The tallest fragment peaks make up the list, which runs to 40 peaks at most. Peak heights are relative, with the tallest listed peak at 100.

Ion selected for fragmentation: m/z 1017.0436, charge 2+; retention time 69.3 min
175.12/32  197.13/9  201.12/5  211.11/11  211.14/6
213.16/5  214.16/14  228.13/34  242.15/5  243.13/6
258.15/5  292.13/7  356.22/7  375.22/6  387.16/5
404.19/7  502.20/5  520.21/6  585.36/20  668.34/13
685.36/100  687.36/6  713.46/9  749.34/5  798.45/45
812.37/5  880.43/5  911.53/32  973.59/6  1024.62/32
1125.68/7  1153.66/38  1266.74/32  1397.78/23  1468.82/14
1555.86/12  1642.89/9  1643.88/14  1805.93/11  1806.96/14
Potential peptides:
1. VQYSSAMLELLLPAIRDN 0.99
Chemical formula: C90H149N23O28S | Monoisotopic mass: 2032.0663 Da | Mass error: +3.1 ppm | Neutral mass: 2032.073 Da | Order not fixed by the main ion series: V1-Q2, P13-I15, R16-N18
Ion assignments: {"y3": 404.19, "y6": 685.36, "y7": 798.45, "y8": 911.53, "y9": 1024.62, "y10": 1153.66, "y11": 1266.74, "y12": 1397.78, "y13": 1468.82, "y14": 1555.86, "y15": 1642.89, "b2": 228.13, "b8": 880.43, "y3-NH3": 387.16, "y6-NH3": 668.34, "b2-NH3": 211.11, "int(LP)": 211.14, "int(LE)": 243.13, "int(QY)": 292.13, "int(LEL)": 356.22, "y15 M+1": 1643.88}

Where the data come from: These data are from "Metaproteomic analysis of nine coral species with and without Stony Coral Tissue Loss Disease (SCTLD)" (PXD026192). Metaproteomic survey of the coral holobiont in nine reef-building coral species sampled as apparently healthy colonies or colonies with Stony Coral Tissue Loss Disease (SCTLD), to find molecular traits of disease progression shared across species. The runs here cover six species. Experimental condition: organism: Pseudodiploria clivosa; material: coral nubbin (tissue with skeleton). Proteins were proteolysed with trypsin. For these measurements the instrument was Orbitrap Fusion Lumos.